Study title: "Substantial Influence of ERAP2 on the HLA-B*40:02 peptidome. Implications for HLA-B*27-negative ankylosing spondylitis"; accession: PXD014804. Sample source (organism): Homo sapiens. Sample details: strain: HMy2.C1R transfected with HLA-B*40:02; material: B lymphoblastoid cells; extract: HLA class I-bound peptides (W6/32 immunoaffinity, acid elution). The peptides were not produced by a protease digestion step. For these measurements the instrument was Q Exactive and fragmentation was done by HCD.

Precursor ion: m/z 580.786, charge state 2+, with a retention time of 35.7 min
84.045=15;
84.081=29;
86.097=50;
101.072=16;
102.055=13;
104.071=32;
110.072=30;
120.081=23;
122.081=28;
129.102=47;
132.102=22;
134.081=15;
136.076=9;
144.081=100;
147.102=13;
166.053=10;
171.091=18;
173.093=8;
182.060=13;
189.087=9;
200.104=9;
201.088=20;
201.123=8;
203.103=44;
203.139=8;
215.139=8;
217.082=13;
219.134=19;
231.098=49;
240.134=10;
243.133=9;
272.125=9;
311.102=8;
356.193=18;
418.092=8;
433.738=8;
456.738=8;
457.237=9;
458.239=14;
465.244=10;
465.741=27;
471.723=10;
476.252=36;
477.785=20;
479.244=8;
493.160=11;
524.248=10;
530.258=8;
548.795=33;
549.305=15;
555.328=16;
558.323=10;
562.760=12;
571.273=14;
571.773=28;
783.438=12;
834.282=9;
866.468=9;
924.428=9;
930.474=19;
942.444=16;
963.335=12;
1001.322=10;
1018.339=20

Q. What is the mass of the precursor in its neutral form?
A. (m/z − 1.00728) × 2 = 1159.557 Da.

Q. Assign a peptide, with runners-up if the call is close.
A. TEM[+15.9949]DIAKHSL, 99%

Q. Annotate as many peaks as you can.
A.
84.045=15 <imm E-H2O>;
84.081=29 <imm K-NH3>;
86.097=50 <imm L/I>;
101.072=16 <?>;
102.055=13 <imm E>;
104.071=32 <?>;
110.072=30 <imm H>;
120.081=23 <?>;
122.081=28 <?>;
129.102=47 <?>;
132.102=22 <y(1)>;
134.081=15 <?>;
136.076=9 <?>;
144.081=100 <?>;
147.102=13 <?>;
166.053=10 <?>;
171.091=18 <?>;
173.093=8 <?>;
182.060=13 <?>;
189.087=9 <?>;
200.104=9 <?>;
201.088=20 <?>;
201.123=8 <y(2)-H2O>;
203.103=44 <a(2)>;
203.139=8 <?>;
215.139=8 <?>;
217.082=13 <?>;
219.134=19 <y(2)>;
231.098=49 <b(2)>;
240.134=10 <?>;
243.133=9 <?>;
272.125=9 <?>;
311.102=8 <?>;
356.193=18 <y(3)>;
418.092=8 <?>;
433.738=8 <y(8)-CH4SO(2+)>;
456.738=8 <y(8)-H2O(2+)>;
457.237=9 <y(8)-H2O(2+) 13C>;
458.239=14 <?>;
465.244=10 <?>;
465.741=27 <y(8)(2+)>;
471.723=10 <b(8)(2+)>;
476.252=36 <?>;
477.785=20 <?>;
479.244=8 <?>;
493.160=11 <b(4)>;
524.248=10 <?>;
530.258=8 <y(9)(2+)>;
548.795=33 <?>;
549.305=15 <?>;
555.328=16 <y(5)>;
558.323=10 <?>;
562.760=12 <?>;
571.273=14 <?>;
571.773=28 <?>;
783.438=12 <y(7)>;
834.282=9 <?>;
866.468=9 <?>;
924.428=9 <b(8)-H2O>;
930.474=19 <y(8)>;
942.444=16 <b(8)>;
963.335=12 <?>;
1001.322=10 <?>;
1018.339=20 <?>

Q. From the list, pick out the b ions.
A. b2, b4 and b8.